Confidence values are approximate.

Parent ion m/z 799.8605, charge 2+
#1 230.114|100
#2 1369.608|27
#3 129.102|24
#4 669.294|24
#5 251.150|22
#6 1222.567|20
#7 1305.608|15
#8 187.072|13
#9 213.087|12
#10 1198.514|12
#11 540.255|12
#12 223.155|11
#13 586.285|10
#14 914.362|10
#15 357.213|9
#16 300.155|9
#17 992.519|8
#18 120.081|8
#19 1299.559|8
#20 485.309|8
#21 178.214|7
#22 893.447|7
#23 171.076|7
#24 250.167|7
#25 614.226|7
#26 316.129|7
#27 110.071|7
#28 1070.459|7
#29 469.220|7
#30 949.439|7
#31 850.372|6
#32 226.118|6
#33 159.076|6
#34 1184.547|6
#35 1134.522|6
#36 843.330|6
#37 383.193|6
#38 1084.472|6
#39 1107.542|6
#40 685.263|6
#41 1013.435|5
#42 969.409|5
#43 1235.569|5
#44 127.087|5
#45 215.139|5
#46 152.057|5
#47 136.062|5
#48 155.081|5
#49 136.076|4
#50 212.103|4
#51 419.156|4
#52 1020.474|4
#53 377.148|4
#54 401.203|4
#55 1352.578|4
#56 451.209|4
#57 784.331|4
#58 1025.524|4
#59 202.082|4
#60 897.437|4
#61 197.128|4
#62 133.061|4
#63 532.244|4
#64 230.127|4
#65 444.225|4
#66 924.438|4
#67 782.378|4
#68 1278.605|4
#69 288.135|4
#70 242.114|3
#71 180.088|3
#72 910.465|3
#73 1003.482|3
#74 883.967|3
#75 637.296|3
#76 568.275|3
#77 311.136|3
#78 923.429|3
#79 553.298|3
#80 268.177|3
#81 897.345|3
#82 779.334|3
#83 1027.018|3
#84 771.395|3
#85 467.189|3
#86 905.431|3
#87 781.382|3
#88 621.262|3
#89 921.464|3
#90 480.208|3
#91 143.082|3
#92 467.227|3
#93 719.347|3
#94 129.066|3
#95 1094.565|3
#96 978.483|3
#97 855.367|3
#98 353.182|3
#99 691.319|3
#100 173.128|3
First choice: DALTNAVAHVDDM[+15.9949]PN (0.99)
Modifications: oxidation on M13; Calculated monoisotopic mass: 1597.7042 Da; Error: +1.4 ppm; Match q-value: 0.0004; Neutral mass: 1597.706 Da; Stretches of unproven order: D1-A2
Annotation: {"230.114": "y2", "1369.608": "b13", "1222.567": "b12", "1305.608": "b13-CH4SO", "187.072": "b2", "213.087": "y2-NH3", "1198.514": "y11", "586.285": "b6", "914.362": "y8", "300.155": "b3", "992.519": "b10", "1299.559": "y12", "893.447": "b9", "110.071": "immonium H", "949.439": "y9-CH4SO", "850.372": "y8-CH4SO", "159.076": "a2", "1134.522": "y11-CH4SO", "843.330": "y7", "383.193": "b4-H2O", "1084.472": "y10", "1107.542": "b11", "1013.435": "y9", "1235.569": "y12-CH4SO", "215.139": "internal LT", "212.103": "y2-H2O", "1020.474": "y10-CH4SO", "377.148": "y3", "401.203": "b4", "1352.578": "b13-NH3", "197.128": "internal LT-H2O", "133.061": "y1", "568.275": "b6-H2O", "897.345": "y8-NH3", "779.334": "y7-CH4SO", "467.189": "internal HVDD"}

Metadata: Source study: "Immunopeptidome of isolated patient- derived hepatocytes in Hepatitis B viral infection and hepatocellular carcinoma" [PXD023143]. The sample was obtained from Homo sapiens. The sample: extract: HLA-I bound peptides (immunoprecipitation). The peptides were analyzed without enzymatic digestion. Fragment spectra were generated by HCD and measured on Orbitrap Fusion Lumos.